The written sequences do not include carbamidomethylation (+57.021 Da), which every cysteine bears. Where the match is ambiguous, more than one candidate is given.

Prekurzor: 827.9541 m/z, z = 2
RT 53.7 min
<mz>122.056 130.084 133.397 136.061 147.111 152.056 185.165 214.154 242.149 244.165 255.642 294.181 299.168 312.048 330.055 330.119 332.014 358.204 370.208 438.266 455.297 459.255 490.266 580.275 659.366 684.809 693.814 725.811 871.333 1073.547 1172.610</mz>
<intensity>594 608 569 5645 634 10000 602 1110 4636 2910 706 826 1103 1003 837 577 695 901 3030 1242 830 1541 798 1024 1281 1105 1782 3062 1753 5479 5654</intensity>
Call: AGIQIVADDLTVTNPK
Estimated probability: 99%
Also possible: n/a
Theoretical neutral mass: 1653.8938 Da
Explained intensity: 46%
Bond coverage: 9 of 15
Species: Saccharomyces cerevisiae
Precursor neutral mass: 1653.894 Da
Cleavage: one end was not made by the enzyme
Order not shown by the fragments: A1-I3, A7-L10, T11-V12
Labelled peaks: [(130.084, "y1-NH3"), (147.111, "y1"), (214.154, "a3"), (242.149, "b3"), (244.165, "y2"), (299.168, "internal GIQ"), (358.204, "y3"), (370.208, "b4"), (459.255, "y4"), (659.366, "y6"), (1073.547, "y10"), (1172.610, "y11")]

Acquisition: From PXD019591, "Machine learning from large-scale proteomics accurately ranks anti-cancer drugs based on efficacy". Species: Homo sapiens. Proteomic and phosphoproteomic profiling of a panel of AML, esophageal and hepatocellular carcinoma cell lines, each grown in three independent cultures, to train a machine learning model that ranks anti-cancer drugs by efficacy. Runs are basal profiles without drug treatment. For digestion, trypsin was used. These spectra were measured on Q Exactive Plus.